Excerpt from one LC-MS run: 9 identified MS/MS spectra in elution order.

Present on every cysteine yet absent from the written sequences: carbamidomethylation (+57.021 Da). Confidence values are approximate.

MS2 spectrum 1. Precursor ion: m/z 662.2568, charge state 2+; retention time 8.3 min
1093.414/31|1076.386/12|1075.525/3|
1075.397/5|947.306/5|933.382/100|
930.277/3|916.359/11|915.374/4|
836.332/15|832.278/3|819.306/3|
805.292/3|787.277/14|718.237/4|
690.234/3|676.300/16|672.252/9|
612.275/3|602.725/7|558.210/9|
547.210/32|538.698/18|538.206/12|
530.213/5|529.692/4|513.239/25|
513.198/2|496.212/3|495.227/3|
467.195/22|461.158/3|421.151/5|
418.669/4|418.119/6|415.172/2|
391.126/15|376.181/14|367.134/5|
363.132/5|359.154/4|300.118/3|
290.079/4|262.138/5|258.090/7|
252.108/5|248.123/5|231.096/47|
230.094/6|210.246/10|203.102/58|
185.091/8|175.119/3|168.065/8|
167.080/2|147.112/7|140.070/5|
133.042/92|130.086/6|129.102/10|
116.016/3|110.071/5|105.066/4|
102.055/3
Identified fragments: y1 = 147.112; y2 = 262.138; y3 = 376.181; y4 = 513.239; y5 = 676.300; y6 = 836.332; y6^2 = 418.669; y7 = 933.382; y7^2 = 467.195; y8 = 1093.414; y8^2 = 547.210; b2 = 231.096; b3 = 391.126; y1-18 = 129.102; y1-17 = 130.086; y3-17 = 359.154; y4-18 = 495.227; y4-17 = 496.212; y6-17 = 819.306; y7-18 = 915.374; y7-17 = 916.359; y8-18 = 1075.397; y8-17 = 1076.386; y8-18^2 = 538.206; y8-17^2 = 538.698; y9-18^2 = 602.725; a2 = 203.102; a3 = 363.132; int(CP-28) = 230.094; int(HN) = 252.108; int(CP) = 258.090; int(EC) = 290.079; int(HND) = 367.134; int(YHN) = 415.172; int(CPC) = 418.119; int(PCY) = 421.151; int(CYH) = 461.158; int(PCYH) = 558.210; int(PCYHN) = 672.252; int(PCYHND) = 787.277; Imm-E = 102.055; Imm-H = 110.071; Imm-C(cam) = 133.042
Suggested sequence: TECPCYHNDK 99%
Backbone bonds with an ion: 8 of 9
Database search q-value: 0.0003
Precursor neutral mass: 1322.499 Da

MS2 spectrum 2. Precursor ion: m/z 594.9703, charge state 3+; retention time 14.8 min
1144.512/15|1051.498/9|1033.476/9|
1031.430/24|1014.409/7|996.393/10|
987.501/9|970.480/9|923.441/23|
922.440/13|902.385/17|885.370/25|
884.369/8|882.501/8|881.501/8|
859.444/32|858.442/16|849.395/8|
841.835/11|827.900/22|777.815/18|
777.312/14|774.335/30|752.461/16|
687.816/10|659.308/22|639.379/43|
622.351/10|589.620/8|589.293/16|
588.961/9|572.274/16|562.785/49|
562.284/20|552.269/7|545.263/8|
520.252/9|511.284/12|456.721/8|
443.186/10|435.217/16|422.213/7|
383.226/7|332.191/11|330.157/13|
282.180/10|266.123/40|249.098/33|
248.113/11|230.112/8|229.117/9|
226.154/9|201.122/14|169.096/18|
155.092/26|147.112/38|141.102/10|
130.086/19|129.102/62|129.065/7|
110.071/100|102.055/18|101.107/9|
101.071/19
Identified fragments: y1 = 147.112; y4 = 435.217; y5 = 572.274; y6 = 659.308; y6^2 = 330.157; y7 = 774.335; y8 = 902.385; y9 = 1031.430; y10 = 1144.512; y15^2 = 827.900; y15^3 = 552.269; b2 = 226.154; b6 = 639.379; b7 = 752.461; b8 = 881.501; y1-18 = 129.102; y1-17 = 130.086; y8-18 = 884.369; y8-17 = 885.370; y8-17^2 = 443.186; y9-17 = 1014.409; b6-17 = 622.351; a1 = 101.107; prec-18^3 = 588.961; prec-17^3 = 589.293; int(PA-28) = 141.102; int(PA) = 169.096; int(TQ) = 230.112; int(PAL) = 282.180; int(PALT) = 383.226; int(PALTQ) = 511.284; Imm-Q = 101.071; Imm-E = 102.055; Imm-H = 110.071; b8 13C = 882.501
Suggested sequence: KPALTQIEQDSHSNSK 99%
Backbone bonds with an ion: 10 of 15
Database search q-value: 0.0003
Precursor neutral mass: 1781.889 Da

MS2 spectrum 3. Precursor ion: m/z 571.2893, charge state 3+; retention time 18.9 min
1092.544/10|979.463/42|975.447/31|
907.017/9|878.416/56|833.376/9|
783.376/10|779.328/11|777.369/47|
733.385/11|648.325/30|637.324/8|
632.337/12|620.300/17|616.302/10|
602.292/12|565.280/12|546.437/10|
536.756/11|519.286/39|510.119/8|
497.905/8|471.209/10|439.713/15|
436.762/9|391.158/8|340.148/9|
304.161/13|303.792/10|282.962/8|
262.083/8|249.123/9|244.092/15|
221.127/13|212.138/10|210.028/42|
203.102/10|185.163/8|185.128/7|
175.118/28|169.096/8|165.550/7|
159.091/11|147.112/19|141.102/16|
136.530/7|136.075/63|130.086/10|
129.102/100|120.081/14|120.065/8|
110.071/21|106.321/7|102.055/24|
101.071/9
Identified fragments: y1 = 175.118; y2 = 304.161; y4 = 519.286; y5 = 648.325; y6 = 777.369; y7 = 878.416; y7^2 = 439.713; y8 = 979.463; y9 = 1092.544; b5 = 620.300; b6 = 733.385; y13-18^2 = 783.376; b2-18 = 212.138; b5-18 = 602.292; prec-18^3 = 565.280; int(FDQ) = 391.158; Imm-Q = 101.071; Imm-E = 102.055; Imm-F = 120.081
Suggested sequence: KTFDQLTTEESKER 99%
Backbone bonds with an ion: 8 of 13
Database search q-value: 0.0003
Precursor neutral mass: 1710.846 Da

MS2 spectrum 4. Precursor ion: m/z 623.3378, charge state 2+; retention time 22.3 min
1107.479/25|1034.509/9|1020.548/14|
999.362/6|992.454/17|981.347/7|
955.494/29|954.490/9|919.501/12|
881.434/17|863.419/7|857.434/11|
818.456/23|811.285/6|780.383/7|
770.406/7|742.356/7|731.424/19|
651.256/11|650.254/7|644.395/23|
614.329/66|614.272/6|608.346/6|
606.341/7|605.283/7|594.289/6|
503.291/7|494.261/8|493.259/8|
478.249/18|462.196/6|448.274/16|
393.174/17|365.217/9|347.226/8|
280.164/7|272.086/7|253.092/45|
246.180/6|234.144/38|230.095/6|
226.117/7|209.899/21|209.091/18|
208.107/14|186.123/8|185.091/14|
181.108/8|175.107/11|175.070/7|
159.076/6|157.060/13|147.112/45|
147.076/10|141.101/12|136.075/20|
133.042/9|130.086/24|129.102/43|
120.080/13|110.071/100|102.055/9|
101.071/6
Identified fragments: y1 = 147.112; y2 = 234.144; y3 = 347.226; y4 = 448.274; y6 = 644.395; y7 = 731.424; y8 = 818.456; y9 = 919.501; y10 = 1020.548; b2 = 226.117; y1-18 = 129.102; y1-17 = 130.086; b2-18 = 208.107; b2-17 = 209.091; b8-18 = 780.383; b9-18 = 881.434; a1 = 101.071; prec-18^2 = 614.329
Suggested sequence: QPTTSSPVTISK 99%
Backbone bonds with an ion: 9 of 11
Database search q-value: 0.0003
Precursor neutral mass: 1244.661 Da

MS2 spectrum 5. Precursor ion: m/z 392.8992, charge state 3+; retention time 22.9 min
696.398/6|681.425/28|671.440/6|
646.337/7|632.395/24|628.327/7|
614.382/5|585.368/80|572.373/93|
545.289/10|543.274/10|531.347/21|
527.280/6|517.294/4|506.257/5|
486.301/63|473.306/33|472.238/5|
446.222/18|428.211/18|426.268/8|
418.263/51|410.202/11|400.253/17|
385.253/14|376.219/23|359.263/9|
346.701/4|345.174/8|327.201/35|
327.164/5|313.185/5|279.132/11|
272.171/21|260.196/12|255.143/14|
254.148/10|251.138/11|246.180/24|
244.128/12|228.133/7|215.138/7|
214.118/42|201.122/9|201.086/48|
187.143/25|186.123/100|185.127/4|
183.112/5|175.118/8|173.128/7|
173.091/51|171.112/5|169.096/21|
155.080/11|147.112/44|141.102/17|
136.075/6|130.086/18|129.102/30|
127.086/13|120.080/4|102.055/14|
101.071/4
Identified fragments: y1 = 147.112; y2 = 260.196; y4 = 418.263; y5 = 531.347; y6 = 632.395; b2 = 244.128; b3 = 345.174; b3^2 = 173.091; b4 = 446.222; b5 = 545.289; b6 = 646.337; y1-18 = 129.102; y1-17 = 130.086; y4-18 = 400.253; y4-17^2 = 201.122; y6-18 = 614.382; b3-18 = 327.164; b4-18 = 428.211; b5-18 = 527.280; b6-18 = 628.327; a5 = 517.294
Suggested sequence: KDTTVTIGTLK 99%
Backbone bonds with an ion: 8 of 10
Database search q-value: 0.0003
Precursor neutral mass: 1175.676 Da

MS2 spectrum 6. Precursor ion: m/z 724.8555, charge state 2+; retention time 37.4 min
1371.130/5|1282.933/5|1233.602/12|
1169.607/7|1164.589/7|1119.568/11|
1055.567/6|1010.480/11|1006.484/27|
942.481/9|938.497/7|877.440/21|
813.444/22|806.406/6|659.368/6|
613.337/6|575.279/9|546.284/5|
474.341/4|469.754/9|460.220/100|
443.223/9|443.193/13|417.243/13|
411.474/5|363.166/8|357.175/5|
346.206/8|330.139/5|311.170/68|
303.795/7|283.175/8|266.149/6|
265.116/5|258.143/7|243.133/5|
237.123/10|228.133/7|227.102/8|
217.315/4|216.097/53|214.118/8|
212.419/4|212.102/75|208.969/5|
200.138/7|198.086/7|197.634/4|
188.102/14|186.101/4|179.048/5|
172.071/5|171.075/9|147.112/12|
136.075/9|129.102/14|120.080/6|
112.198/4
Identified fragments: y1 = 147.112; y3 = 346.206; y4 = 417.243; y5 = 546.284; y6 = 659.368; y7 = 806.406; y8 = 877.440; y9 = 1006.484; y10 = 1119.568; y11 = 1233.602; b2 = 216.097; b3 = 330.139; b4 = 443.223; y1-18 = 129.102; y2-17 = 258.143; y8-64 = 813.444; y9-64 = 942.481; y10-64 = 1055.567; y11-64 = 1169.607; b2-18 = 198.086; a2 = 188.102; int(NLE) = 357.175
Suggested sequence: NTNLEAM[Oxidation]LEAAQK 99%
Backbone bonds with an ion: 10 of 12
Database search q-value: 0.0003
Precursor neutral mass: 1447.696 Da

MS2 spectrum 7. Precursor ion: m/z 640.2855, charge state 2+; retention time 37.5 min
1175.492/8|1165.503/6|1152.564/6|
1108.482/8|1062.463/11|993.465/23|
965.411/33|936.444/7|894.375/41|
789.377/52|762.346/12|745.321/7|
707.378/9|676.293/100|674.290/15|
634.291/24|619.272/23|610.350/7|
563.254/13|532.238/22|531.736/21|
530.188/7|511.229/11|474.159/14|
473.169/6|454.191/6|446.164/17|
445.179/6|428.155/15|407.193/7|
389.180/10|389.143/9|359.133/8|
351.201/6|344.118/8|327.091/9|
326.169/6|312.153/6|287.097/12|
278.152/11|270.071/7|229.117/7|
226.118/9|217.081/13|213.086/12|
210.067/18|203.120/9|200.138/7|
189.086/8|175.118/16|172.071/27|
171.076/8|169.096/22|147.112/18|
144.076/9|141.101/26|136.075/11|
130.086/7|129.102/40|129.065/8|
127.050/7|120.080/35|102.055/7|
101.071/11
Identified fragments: y1 = 147.112; y2 = 278.152; y3 = 407.193; y5 = 619.272; y6 = 676.293; y7 = 789.377; y8 = 936.444; y9 = 993.465; y10 = 1108.482; y11 = 1165.503; b2 = 172.071; b3 = 287.097; b4 = 344.118; y1-18 = 129.102; y1-17 = 130.086; y3-18 = 389.180; b3-17 = 270.071; b4-17 = 327.091; b5-17 = 474.159; a2 = 144.076; int(PD) = 213.086; int(PDEM) = 473.169; Imm-E = 102.055; Imm-F = 120.080
Suggested sequence: NGDGFIGPDEMK 99%
Backbone bonds with an ion: 10 of 11
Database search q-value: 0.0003
Precursor neutral mass: 1278.556 Da

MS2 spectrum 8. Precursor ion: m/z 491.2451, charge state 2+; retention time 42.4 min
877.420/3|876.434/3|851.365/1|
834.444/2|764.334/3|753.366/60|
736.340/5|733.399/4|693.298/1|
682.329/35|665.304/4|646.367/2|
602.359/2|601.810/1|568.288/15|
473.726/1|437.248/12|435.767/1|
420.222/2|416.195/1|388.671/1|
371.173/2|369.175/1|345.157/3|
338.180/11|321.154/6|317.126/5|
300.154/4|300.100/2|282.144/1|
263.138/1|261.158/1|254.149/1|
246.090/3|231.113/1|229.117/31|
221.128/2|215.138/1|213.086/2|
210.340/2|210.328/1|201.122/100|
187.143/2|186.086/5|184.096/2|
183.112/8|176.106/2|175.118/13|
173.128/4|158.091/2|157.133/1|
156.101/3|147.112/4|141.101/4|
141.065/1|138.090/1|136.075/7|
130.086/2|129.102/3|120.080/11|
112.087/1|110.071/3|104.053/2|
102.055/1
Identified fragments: y1 = 175.118; y2 = 338.180; y3 = 437.248; y4 = 568.288; y5 = 682.329; y6 = 753.366; b2 = 229.117; b3 = 300.154; y1-17 = 158.091; y2-17 = 321.154; y3-17 = 420.222; y5-17 = 665.304; y6-17 = 736.340; b3-18 = 282.144; a2 = 201.122; int(AN) = 186.086; int(MV) = 231.113; int(NM) = 246.090; int(VY) = 263.138; int(ANM) = 317.126; int(NMV) = 345.157; int(ANMV) = 416.195; Imm-M = 104.053; Imm-R-17 = 112.087; Imm-Y = 136.075
Suggested sequence: DLANMVYR 99%
Backbone bonds with an ion: 6 of 7
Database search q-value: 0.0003
Precursor neutral mass: 980.476 Da

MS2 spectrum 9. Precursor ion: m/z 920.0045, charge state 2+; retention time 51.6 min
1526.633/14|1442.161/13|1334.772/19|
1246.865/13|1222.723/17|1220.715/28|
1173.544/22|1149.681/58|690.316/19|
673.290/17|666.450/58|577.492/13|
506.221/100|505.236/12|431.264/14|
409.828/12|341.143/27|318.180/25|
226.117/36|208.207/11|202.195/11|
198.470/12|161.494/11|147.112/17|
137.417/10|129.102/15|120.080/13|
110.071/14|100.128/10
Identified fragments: y1 = 147.112; y6 = 666.450; y11 = 1149.681; y12 = 1220.715; b4 = 505.236; b6 = 690.316; b11 = 1173.544; y1-18 = 129.102; b2-17 = 226.117; b3-17 = 341.143; b6-17 = 673.290; Imm-F = 120.080
Suggested sequence: NKDFNAPEGSLPPLLVK 90%
Backbone bonds with an ion: 5 of 16
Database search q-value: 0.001
Precursor neutral mass: 1837.994 Da

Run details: Sample origin: Actinia fragacea. Proteome survey of the sea anemone Actinia fragacea, comparing the venomous nematocyst extract with four tissues (acrorhagi, tentacles, mesenteric filaments, column) and mucus secretion. Nematocysts were isolated from pooled tentacles of specimen batches, and tissues and mucus were dissected from three specimens, to catalogue toxins, antimicrobial peptides and other bioactive proteins. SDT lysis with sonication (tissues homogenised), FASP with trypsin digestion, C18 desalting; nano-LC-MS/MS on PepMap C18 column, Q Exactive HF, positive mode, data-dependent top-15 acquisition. The sample: extract: SDT buffer protein extract, trypsin digest. Cleavage enzyme: trypsin. Spectrometer: Q Exactive HF.